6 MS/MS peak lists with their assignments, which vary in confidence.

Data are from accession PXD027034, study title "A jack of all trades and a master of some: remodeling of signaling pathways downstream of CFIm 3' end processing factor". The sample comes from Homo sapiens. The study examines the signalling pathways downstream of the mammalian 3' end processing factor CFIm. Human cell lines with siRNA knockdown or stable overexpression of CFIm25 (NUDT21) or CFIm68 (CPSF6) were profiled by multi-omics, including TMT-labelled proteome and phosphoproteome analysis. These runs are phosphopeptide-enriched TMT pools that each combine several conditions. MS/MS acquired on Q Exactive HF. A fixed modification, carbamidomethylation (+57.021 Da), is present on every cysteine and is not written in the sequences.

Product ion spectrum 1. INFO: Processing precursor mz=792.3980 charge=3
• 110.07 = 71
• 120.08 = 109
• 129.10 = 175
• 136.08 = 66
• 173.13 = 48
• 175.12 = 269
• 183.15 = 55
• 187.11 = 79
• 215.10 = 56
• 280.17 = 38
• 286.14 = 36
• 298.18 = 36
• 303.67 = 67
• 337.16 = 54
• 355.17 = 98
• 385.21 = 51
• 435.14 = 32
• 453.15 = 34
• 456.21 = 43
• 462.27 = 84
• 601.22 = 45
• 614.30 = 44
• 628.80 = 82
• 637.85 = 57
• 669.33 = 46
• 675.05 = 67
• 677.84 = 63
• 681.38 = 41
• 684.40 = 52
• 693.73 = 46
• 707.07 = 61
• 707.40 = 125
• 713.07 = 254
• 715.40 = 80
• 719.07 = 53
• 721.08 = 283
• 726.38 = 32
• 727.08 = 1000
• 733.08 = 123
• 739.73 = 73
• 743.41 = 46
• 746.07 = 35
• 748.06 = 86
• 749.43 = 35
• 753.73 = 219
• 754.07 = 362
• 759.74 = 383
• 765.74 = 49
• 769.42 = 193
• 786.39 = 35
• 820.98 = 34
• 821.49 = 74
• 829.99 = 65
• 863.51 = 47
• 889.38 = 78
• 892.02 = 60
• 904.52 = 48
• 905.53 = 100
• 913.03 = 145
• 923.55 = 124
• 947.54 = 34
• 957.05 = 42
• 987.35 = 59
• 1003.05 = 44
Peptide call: no confident match

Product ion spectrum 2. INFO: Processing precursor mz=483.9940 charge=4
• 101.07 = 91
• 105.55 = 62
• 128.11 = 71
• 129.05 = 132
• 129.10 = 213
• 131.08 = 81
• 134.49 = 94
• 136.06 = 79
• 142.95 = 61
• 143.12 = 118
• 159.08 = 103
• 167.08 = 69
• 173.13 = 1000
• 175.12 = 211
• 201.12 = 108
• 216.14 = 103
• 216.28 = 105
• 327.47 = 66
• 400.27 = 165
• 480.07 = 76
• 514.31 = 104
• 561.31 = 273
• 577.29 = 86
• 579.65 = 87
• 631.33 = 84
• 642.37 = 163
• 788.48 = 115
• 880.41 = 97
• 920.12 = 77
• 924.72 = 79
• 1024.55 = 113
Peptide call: no reliable match

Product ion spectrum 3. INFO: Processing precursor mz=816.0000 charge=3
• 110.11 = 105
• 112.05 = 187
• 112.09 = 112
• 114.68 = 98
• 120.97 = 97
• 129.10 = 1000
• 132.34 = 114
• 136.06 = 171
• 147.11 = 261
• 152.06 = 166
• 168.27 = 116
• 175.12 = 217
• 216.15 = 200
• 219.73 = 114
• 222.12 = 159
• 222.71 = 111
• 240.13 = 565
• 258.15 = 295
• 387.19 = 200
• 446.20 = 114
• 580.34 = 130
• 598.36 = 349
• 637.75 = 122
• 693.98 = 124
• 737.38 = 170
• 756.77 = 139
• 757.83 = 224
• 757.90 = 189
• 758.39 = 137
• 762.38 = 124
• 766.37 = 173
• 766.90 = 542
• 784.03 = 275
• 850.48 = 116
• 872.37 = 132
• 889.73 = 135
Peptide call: unassigned

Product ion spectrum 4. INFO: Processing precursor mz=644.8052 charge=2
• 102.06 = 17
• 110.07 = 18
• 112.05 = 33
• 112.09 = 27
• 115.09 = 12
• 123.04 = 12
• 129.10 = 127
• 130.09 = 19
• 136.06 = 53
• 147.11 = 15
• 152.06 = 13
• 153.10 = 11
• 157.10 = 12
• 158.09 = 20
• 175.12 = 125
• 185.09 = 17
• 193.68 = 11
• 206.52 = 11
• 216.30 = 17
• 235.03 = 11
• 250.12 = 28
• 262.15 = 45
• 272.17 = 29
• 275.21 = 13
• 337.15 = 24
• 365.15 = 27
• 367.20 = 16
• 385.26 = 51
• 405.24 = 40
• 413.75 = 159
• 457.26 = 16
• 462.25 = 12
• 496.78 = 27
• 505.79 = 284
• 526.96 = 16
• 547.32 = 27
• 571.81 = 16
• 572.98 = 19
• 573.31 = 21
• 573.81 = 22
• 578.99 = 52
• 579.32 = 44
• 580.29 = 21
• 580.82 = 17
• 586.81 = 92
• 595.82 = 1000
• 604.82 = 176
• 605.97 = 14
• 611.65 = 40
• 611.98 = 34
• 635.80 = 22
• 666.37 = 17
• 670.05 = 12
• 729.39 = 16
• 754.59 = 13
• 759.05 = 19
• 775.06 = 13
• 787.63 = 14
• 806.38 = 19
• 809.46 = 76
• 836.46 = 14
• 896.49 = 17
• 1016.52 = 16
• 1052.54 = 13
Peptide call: no reliable match

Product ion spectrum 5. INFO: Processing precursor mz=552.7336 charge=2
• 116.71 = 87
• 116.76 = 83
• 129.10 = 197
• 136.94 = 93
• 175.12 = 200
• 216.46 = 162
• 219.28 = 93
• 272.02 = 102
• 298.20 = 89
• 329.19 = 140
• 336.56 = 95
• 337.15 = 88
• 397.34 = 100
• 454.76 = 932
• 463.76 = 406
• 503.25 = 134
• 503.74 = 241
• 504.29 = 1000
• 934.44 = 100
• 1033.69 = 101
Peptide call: no reliable match

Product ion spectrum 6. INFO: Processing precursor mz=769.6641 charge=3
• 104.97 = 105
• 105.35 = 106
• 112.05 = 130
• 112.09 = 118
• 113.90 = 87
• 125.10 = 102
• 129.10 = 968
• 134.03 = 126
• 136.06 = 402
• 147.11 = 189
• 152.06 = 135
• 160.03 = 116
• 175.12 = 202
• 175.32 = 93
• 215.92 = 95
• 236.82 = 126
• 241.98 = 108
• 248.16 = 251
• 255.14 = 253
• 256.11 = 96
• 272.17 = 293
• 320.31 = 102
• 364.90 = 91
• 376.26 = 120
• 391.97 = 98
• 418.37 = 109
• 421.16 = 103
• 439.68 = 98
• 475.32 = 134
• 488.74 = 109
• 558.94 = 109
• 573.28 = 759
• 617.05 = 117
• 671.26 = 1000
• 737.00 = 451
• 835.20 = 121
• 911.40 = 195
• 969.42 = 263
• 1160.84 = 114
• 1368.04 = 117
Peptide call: no confident match